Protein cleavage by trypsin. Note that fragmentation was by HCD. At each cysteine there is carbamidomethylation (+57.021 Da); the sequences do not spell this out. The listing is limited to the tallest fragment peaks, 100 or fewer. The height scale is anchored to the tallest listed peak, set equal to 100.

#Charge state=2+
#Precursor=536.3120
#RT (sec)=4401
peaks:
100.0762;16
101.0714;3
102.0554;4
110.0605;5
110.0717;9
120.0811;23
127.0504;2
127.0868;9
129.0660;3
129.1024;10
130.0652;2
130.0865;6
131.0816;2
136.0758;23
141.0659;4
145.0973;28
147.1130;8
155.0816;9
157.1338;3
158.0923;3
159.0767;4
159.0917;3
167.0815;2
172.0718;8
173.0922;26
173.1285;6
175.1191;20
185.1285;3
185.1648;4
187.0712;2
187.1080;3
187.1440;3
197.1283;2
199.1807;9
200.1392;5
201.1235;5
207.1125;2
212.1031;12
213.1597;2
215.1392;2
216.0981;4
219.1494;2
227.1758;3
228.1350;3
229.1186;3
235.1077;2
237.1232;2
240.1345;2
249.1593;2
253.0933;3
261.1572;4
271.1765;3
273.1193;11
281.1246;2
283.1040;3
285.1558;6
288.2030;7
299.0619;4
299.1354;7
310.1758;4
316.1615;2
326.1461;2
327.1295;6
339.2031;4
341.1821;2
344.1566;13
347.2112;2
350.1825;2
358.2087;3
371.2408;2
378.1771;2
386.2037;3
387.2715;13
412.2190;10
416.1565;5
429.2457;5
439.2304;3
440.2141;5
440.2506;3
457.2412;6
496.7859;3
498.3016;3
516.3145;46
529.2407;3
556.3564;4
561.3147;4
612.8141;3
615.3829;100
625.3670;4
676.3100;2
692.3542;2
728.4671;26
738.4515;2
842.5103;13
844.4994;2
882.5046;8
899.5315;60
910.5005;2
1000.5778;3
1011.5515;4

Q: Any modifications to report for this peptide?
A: Negative.

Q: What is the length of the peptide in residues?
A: It has 10 residues.

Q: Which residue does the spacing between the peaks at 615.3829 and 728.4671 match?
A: The residue matching the gap of 113.0842 is leucine or isoleucine (L/I), residue mass 113.0841.

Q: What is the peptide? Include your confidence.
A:
1. ATGNIVEVLR (secure)

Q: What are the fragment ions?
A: 102.0554 [immonium E], 131.0816 [int TG-28], 141.0659 [int TG-18], 145.0973 [a2], 155.0816 [b2-18], 158.0923 [y1-17], 159.0767 [int TG], 172.0718 [int GN], 173.0922 [b2], 175.1191 [y1], 185.1648 [int IV-28], 200.1392 [int NI-28], 201.1235 [int VE-28], 212.1031 [b3-18], 213.1597 [int IV], 228.1350 [int NI], 229.1186 [int VE], 271.1765 [y2-17], 273.1193 [int TGN], 285.1558 [int GNI], 288.2030 [y2], 316.1615 [a4], 326.1461 [b4-18], 327.1295 [b4-17], 344.1566 [b4], 386.2037 [int TGNI], 387.2715 [y3], 429.2457 [a5], 439.2304 [b5-18], 440.2141 [b5-17], 457.2412 [b5], 498.3016 [y4-18], 516.3145 [y4], 615.3829 [y5], 728.4671 [y6], 842.5103 [y7], 882.5046 [y8-17], 899.5315 [y8], 1000.5778 [y9]